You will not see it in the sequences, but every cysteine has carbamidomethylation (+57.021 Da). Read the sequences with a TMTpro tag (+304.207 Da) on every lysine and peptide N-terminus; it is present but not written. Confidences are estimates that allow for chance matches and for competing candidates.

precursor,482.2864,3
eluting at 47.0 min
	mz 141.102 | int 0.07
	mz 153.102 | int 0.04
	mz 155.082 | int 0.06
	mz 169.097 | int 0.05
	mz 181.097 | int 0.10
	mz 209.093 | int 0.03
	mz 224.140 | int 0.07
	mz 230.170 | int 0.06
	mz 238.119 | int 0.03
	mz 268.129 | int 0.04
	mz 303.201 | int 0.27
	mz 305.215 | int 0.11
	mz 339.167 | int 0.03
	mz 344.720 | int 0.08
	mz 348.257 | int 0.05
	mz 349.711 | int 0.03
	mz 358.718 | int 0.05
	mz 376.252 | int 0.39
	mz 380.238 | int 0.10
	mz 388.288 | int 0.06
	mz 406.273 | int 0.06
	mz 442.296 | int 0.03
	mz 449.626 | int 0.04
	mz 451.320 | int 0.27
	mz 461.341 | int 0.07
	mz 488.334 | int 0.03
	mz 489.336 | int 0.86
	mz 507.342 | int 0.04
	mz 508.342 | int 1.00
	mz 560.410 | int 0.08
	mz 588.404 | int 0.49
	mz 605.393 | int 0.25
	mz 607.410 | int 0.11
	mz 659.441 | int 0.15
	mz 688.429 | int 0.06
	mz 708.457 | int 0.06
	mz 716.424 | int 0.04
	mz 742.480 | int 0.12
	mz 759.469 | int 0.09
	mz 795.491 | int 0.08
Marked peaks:
int(PG)	155.08
y3++	303.20
whole tag	305.22
y4-H3PO4++	344.72
a1	348.26
b1	376.25
y5-H3PO4++	380.24
precursor-H3PO4+++	449.63
y1	451.32
a2	461.34
b2	489.34
y2	508.34
a3	560.41
b3	588.40
y3	605.39
b4	659.44
y4-H3PO4	688.43
b5-H3PO4	742.48
y5-H3PO4	759.47
Possible peptides: {"ALVAT[Phospho]PGK": 0.99}
Modifications: phosphorylation on T5
Calculated mass: 1443.8348 Da
Matched intensity: 81%
Cleavages seen: 7 of 7
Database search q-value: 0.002
Observed mass: 1443.837 Da
Residues the ladder does not order: none

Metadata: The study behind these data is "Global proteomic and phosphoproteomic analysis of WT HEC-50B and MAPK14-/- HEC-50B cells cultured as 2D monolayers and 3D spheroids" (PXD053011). Organism of origin: Homo sapiens. Experimental condition: strain: HEC-50B; material: cells; time: 12 days culture; extract: phosphopeptides (Fe-NTA enrichment); mixed conditions: wild type and MAPK14 knockout, 2D monolayer and 3D spheroid; fraction: 3. Proteins were proteolysed with trypsin. Tandem mass spectra were obtained on Orbitrap Exploris 480 by means of HCD fragmentation.